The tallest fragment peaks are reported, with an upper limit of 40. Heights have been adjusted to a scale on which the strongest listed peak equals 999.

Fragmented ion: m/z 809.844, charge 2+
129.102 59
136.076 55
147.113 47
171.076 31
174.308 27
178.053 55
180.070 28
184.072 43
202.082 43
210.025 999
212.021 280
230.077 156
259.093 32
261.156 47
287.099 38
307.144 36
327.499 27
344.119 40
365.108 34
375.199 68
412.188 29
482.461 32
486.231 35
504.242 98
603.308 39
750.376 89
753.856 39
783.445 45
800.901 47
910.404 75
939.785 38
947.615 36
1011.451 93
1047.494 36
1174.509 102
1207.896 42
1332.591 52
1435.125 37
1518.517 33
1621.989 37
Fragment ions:
| m/z | ion |
|---|---|
| 147.113 | y1 +K |
| 261.156 | y2 +N |
| 375.199 | y3 +N |
| 504.242 | y4 +E |
| 603.308 | y5 +V |
| 750.376 | y6 +F |
| 910.404 | y7 +C[Carbamidomethyl] |
| 1011.451 | y8 +T |
| 1174.509 | y9 +Y |
| 1332.591 | y11 +GT |
| 230.077 | b2 +ND |
| 287.099 | b3 +G |
| 344.119 | b4 +G |
| 129.102 | y1-H2O |
| 486.231 | y4-H2O |
| 202.082 | a2 |
| 136.076 | imm Y |
Ranking: {"NDGGTYTC[Carbamidomethyl]FVENNK": 0.99}
PTMs: carbamidomethylation on C8
Elemental formula: C67H99N19O26S
Theoretical neutral mass: 1617.6729 Da
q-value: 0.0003
Order not fixed by the main ion series: N1-D2

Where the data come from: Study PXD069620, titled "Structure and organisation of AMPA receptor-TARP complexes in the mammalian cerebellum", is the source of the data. This sample is of Sus scrofa domesticus origin. Native AMPA receptor complexes were purified from pig cerebellar synaptosomes with a GluA4-selective nanobody and analysed by label-free semi-quantitative proteomics to define core subunit and auxiliary subunit (TARP) composition. Triplicate purifications compared digitonin solubilisation, solubilisation with LMNG, and digitonin solubilisation after immunodepletion of GluA2. Synaptosomes were solubilised in digitonin or LMNG, with optional anti-GluA2 pre-depletion, then GluA4 complexes were purified by nanobody. Eluates were reduced, alkylated and trypsin-digested, then desalted on stage tips. Nano-LC C18 Q Exactive Plus DDA top15; MaxQuant LFQ/iBAQ. The sample: material: cerebellar synaptosome AMPA receptor complexes; treatment: GluA4 nanobody (Nb74) pull-down. The digestion used trypsin. Instrument: Q Exactive Plus, HCD.